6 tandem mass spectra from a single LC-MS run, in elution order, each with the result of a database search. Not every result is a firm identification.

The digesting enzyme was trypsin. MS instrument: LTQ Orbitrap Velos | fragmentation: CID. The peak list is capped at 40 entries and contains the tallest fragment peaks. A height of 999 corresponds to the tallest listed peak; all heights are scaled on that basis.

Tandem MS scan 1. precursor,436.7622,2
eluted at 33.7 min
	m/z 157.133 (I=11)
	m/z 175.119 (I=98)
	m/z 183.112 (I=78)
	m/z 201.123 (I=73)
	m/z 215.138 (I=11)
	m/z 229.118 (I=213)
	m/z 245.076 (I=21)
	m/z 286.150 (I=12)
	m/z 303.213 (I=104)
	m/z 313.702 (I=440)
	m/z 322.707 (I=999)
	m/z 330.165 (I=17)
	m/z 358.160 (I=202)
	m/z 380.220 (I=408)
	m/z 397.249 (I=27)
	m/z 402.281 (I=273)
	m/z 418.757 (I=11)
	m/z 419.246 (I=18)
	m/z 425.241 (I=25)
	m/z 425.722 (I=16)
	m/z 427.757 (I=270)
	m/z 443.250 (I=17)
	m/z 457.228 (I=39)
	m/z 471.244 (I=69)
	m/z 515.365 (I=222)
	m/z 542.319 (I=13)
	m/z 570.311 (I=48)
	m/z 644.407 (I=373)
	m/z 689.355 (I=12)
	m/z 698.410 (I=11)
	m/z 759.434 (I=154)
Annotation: y1+ = 175.119, y2+ = 303.213, y3+ = 402.281, y4+ = 515.365, y5+ = 644.407, y5++ = 322.707, y6+ = 759.434, y6++ = 380.220, b2+ = 229.118, b3+ = 358.160, b4+ = 471.244, b5+ = 570.311, b6+ = 698.410, y5-H2O++ = 313.702, a2+ = 201.123, a3+ = 330.165, a4+ = 443.250, a5+ = 542.319, precursor-H2O++ = 427.757, int DE = 245.076, int DEIV = 457.228
Leading candidate: IDEIVKR 95%
Intensity explained: 95%
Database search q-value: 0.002

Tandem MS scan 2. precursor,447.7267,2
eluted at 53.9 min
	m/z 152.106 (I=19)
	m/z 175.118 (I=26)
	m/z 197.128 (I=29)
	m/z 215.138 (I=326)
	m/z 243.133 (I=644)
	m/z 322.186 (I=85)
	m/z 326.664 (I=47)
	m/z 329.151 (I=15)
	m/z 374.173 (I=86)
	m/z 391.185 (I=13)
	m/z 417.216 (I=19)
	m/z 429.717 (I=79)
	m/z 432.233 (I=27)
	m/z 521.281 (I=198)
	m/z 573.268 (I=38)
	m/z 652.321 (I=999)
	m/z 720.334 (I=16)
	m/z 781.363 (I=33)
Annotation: y1+ = 175.118, y2+ = 322.186, y4+ = 521.281, y5+ = 652.321, y5++ = 326.664, y6+ = 781.363, y6++ = 391.185, b2+ = 243.133, b3+ = 374.173, b5+ = 573.268, b6+ = 720.334, y3-H2O+ = 432.233, a2+ = 215.138
Leading candidate: LEMAQFR 85%
Intensity explained: 94%
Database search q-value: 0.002

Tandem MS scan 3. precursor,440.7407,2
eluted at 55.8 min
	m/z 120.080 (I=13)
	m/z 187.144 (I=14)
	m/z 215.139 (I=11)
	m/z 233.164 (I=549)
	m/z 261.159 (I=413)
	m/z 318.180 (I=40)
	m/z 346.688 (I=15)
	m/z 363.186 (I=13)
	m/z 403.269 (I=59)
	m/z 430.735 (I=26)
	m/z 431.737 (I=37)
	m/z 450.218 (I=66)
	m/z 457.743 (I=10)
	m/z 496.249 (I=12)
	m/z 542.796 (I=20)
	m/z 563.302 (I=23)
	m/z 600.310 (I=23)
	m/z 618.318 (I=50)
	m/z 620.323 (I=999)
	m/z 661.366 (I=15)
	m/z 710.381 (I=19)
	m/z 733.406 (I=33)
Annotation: y3+ = 363.186, y4+ = 450.218, y5+ = 563.302, y6+ = 620.323, y7+ = 733.406, b2+ = 261.159, b3+ = 318.180, a2+ = 233.164, precursor-H2O++ = 431.737, imm. F = 120.080
Leading candidate: FLGLSSEK 90%
Intensity explained: 89%
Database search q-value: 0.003

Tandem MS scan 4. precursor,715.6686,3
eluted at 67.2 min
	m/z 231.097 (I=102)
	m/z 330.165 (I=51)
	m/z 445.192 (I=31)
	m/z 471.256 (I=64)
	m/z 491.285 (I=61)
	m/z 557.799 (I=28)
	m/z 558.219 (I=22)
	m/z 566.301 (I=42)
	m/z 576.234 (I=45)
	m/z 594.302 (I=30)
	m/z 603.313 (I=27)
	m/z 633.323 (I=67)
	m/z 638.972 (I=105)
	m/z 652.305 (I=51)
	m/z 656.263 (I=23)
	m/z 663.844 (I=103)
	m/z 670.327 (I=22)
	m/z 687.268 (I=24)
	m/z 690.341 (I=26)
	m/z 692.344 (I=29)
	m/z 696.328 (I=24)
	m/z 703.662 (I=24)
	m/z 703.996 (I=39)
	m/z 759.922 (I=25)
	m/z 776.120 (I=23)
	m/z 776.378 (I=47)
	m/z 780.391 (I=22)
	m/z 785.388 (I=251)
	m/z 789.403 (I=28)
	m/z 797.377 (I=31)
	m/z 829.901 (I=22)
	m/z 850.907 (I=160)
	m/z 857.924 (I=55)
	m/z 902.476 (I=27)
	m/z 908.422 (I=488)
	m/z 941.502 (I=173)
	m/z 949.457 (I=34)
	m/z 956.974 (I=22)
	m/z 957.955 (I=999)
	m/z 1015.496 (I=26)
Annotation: y6+ = 652.305, y12++ = 663.844, y14++ = 785.388, y15++ = 850.907, y16++ = 908.422, y17++ = 957.955, y17+++ = 638.972, b2+ = 231.097, b3+ = 330.165, b4+ = 445.192, b5+ = 576.234, y14-H2O++ = 776.378, b5-H2O+ = 558.219, b6-H2O+ = 687.268
Leading candidate: TEVDMENPDLVIHPGMYGK 90%
Intensity explained: 71%
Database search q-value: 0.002

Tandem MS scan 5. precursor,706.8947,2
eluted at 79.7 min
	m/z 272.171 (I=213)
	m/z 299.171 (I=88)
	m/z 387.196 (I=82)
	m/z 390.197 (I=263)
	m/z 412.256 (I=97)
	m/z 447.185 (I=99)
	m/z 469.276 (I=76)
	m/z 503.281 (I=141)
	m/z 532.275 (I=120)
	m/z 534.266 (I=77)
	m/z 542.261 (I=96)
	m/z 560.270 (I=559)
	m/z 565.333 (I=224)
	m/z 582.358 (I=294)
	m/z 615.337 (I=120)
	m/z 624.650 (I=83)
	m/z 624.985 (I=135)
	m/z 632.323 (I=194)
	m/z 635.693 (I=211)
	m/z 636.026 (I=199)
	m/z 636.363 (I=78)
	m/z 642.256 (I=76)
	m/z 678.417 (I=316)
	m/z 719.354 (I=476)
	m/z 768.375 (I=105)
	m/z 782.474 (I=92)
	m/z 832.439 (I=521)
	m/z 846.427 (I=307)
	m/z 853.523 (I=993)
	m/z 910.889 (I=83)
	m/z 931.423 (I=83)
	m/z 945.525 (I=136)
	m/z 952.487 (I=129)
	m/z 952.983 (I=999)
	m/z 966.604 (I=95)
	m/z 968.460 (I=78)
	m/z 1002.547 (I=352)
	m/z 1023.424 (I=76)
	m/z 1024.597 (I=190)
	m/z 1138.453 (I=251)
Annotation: y7+ = 853.523, y8+ = 966.604, b4+ = 447.185, b5+ = 560.270, b5-H2O+ = 542.261, a5+ = 532.275, int IQQV = 469.276
Leading candidate: SPDFIPIIQQVR 35%

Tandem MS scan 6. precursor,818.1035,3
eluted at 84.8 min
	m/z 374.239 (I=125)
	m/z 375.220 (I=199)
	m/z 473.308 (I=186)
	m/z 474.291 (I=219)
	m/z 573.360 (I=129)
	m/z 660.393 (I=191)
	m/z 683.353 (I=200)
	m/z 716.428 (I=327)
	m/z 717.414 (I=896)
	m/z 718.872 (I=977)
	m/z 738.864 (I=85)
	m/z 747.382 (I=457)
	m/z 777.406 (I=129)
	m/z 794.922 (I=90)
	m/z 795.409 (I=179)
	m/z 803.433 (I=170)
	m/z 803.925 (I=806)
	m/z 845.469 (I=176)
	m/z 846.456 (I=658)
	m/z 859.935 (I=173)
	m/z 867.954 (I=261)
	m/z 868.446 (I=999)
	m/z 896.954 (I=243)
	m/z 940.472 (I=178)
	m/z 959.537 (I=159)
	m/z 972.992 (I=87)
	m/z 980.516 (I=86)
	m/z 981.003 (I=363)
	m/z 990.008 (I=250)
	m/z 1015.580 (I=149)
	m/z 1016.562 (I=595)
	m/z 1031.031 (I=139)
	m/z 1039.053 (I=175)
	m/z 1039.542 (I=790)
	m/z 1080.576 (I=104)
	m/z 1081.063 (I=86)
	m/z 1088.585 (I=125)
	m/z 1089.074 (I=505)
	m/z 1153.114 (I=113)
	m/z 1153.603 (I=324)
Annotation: none made
Leading candidate: unassigned